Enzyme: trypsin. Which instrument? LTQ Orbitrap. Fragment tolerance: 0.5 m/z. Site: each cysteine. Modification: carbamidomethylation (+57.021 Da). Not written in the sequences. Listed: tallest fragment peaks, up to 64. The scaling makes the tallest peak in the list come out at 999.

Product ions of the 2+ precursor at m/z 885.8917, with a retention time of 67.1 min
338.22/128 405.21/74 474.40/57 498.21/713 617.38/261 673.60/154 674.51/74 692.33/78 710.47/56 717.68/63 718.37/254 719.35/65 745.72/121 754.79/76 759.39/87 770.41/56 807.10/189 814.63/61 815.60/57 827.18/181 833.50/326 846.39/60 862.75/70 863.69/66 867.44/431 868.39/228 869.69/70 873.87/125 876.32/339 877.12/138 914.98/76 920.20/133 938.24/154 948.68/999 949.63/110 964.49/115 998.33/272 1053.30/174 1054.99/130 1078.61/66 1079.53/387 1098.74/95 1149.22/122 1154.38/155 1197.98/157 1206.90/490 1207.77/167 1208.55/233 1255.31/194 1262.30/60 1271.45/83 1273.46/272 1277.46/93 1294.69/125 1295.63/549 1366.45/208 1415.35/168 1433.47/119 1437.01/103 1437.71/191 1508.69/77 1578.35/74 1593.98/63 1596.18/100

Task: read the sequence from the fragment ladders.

In neutral form, the 2+ precursor at m/z 885.8917 has a mass of 1769.769 Da.

The y series goes from the C-terminus, and its starting value is water plus a proton (19.018):
y(n) 617.38: +598.36 = a gap, left open
y(n) 718.37: +100.99 = T
y(n) 833.50: +115.13 = D
y(n) 964.49: +130.99 = M
y(n) 1079.53: +115.04 = D
y(n) 1208.55: +129.02 = E
y(n) 1295.63: +87.08 = S
y(n) 1366.45: +70.82 = A
y(n) 1437.71: +71.26 = A
y(n) 1508.69: +70.98 = A
End of the y ladder to MH+: 262.09 = perhaps D + F, or D + M(+15.99), or M + M, or V + Y (order unknown)

For the b series, read from the N-terminus and start from a proton (1.007):
b(n) 405.21: +404.20 = a gap, left open
b(n) 692.33: +287.12 = perhaps M + R, or T + W (order unknown)
b(n) 938.24: +245.91 = perhaps D + M, or F + V, or M(+15.99) + V (order unknown)
b(n) 1053.30: +115.06 = D
b(n) 1154.38: +101.08 = T
From the last b ion up to MH+ less water: 598.39 = a gap, left open

These steps get as far as [gap 262.09]AAASEDMDT[gap 598.36], leaving the gaps open.

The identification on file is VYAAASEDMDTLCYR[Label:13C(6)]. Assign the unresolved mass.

262.09 Da is VY, whose residues add up to 262.132.
598.36 Da is LC[Carbamidomethyl]YR[Label:13C(6)], whose residues add up to 598.299.
Peptide mass: 1769.770 Da (calculated).

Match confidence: high, 99%
Ion assignments: b(4) = 405.21 | y(4) = 617.38 | b(7) = 692.33 | y(12)-H2O 2+ = 710.47 | y(5) = 718.37 | y(13) 2+ = 754.79 | y(6) = 833.50 | b(9) = 938.24 | y(7) = 964.49 | b(10) = 1053.30 | y(8) = 1079.53 | b(11) = 1154.38 | y(9) = 1208.55 | y(10)-H2O = 1277.46 | y(10) = 1295.63 | y(11) = 1366.45 | y(12) = 1437.71 | y(13) = 1508.69